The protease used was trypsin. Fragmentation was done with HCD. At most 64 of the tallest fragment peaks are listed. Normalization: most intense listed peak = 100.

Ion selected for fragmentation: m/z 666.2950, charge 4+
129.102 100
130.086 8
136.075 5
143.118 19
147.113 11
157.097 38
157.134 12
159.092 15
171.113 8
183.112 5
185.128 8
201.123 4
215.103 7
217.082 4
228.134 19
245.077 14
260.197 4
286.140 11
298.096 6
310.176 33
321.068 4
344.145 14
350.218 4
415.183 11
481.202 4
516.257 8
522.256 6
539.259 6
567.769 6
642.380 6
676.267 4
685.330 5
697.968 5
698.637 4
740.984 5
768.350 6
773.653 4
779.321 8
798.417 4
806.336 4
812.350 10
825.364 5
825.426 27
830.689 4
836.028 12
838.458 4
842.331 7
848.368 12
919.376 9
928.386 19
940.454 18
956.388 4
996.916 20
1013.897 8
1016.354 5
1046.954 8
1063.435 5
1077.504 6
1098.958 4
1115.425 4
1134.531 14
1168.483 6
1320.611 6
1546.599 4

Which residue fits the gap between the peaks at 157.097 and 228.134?
The difference is 71.037, which corresponds to alanine (A), residue mass 71.037.

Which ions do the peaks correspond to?
147.113: y_1 +K
310.176: y_2 +Y
522.256: y_4 +PD
825.426: y_6 +FR
940.454: y_7 +D
1077.504: y_8 +H
539.259: y_8++
1134.531: y_9 +G
567.769: y_9++
1320.611: y_10 +W
768.350: y_12++ +SQ
848.368: y_13++ +C[Carbamidomethyl]
928.386: y_14++ +C[Carbamidomethyl]
996.916: y_15++ +H
697.968: y_16+++ +V
740.984: y_17+++ +E
1168.483: y_18++ +D
779.321: y_18+++
812.350: y_19+++ +V
836.028: y_20+++ +A
157.097: b_1 +[Carbamyl]-I
228.134: b_2 +A
919.376: b_15++
130.086: y_1-NH3
129.102: a_1
143.118: internal AV-CO
171.113: internal AV
215.103: internal VD
217.082: internal DE-CO
245.077: internal DE
286.140: internal AVD
298.096: internal HC[Carbamidomethyl]
321.068: internal C[Carbamidomethyl]C[Carbamidomethyl]
344.145: internal VDE
415.183: internal AVDE
481.202: internal DEVH
516.257: internal DFRP
136.075: immonium Y
159.092: immonium W

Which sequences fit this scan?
{"[Carbamyl]-IAVDEVHC[Carbamidomethyl]C[Carbamidomethyl]SQWGHDFRPDYK": "secure, 99%"}

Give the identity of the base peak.
m/z 129.102: a_1, the first residue (I), charge 1+, minus CO.

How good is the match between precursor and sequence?
With a calculated m/z of 666.2945, the error comes to +0.8 ppm.

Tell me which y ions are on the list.
y1, y2, y4, y6, y7, y8, y9, y10, y12, y13, y14, y15, y16, y17, y18, y19 and y20.